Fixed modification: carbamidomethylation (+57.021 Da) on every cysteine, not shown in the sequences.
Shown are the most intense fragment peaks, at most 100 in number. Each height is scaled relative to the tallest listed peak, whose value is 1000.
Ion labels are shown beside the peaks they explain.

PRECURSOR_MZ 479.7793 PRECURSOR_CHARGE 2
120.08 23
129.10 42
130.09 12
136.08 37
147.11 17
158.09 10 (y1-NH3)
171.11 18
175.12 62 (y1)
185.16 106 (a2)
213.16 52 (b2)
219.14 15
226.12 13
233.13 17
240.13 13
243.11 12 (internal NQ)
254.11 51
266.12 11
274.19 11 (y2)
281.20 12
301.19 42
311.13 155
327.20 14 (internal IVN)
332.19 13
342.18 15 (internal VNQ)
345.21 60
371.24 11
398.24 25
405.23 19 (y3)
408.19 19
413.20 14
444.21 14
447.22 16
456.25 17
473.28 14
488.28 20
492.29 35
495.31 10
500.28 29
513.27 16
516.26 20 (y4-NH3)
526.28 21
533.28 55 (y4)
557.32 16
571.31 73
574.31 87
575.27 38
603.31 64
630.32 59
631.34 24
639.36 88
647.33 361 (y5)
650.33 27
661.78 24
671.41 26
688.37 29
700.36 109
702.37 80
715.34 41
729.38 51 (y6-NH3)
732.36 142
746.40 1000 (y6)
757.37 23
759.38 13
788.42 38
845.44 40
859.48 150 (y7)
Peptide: VIVNQMVR
Confidence in the match: very strong
Elemental formula: C41H75N13O11S | Share of listed intensity explained: 51% | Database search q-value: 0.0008 | Stretches of unproven order: none
Probable co-eluting peptide: LLHGAFPAASQPTK, 3+, precursor 479.93. Ions: y1 147.11, y3 345.21, b5 492.29, y6 631.34, b6 639.36, y7 702.37

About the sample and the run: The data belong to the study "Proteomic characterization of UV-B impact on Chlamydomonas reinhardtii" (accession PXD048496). Sample species: Chlamydomonas reinhardtii. Experimental condition: material: cells, membrane-enriched pellet; treatment: UV-B; time: 16 h; medium: High Salt Medium. Digestion protease: trypsin. Mass spectrometer: Q Exactive HF.